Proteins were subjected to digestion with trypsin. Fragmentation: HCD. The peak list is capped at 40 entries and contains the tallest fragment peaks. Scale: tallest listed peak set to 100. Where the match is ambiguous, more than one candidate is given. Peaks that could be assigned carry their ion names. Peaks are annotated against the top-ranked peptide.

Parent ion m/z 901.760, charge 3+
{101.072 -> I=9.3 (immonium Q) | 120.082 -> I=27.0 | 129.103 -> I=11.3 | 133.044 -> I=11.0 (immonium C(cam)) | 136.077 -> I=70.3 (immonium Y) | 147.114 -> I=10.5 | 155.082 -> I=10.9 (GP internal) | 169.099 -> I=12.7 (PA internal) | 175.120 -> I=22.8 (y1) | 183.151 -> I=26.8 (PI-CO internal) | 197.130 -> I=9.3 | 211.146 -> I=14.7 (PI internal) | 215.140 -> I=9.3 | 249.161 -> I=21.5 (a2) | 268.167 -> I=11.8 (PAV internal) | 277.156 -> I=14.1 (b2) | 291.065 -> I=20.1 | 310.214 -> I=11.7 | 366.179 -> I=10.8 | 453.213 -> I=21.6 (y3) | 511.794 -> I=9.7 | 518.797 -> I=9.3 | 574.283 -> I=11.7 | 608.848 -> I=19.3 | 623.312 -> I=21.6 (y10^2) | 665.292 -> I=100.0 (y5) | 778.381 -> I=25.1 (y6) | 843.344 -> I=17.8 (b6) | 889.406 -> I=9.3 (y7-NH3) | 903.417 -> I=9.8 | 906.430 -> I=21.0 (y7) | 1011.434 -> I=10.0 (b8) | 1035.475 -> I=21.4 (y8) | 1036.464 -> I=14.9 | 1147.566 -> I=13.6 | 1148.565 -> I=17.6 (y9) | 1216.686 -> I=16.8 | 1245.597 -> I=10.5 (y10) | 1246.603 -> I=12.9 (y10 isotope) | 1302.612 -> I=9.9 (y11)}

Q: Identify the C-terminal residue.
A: R (arginine).

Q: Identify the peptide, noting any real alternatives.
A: YIYDQC[+57.0215]PAVAGYGPIEQLPDYN[+0.9840]R
Probability correct: 99%
Next best: nothing close